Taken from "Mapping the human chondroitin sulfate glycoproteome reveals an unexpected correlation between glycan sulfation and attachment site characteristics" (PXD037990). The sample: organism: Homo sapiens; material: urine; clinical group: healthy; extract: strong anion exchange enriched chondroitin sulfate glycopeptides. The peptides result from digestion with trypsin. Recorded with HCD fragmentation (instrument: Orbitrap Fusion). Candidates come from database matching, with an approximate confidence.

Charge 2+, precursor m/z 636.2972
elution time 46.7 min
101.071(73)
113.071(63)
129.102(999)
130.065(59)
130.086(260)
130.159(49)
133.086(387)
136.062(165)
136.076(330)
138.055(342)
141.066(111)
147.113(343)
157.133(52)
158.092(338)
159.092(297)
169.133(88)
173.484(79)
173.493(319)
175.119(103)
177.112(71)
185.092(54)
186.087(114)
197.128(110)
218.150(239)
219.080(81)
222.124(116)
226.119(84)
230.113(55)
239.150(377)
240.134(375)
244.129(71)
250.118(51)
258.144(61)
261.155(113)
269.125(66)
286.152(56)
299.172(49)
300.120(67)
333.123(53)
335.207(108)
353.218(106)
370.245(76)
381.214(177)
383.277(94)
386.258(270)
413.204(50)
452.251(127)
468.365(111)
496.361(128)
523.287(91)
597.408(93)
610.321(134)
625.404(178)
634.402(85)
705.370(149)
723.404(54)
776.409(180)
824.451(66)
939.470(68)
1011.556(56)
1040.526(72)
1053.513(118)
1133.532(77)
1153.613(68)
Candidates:
1. AM(ox)NYASMAIQR [confident]
Elemental formula: C52H86N16O17S2; Explained intensity: 17%; Termini: one end was not made by the enzyme; Stretches of unproven order: A1-M2, S6-Q10
Assigned peaks: {"imm(Q)": 101.071, "imm(Y)": 136.076, "y1-NH3": 158.092, "y1": 175.119, "b2": 219.080, "b3-CH4SO": 269.125, "y2-NH3": 286.152, "b3": 333.123, "y6": 705.370, "y7": 776.409, "y8": 939.470, "y9": 1053.513}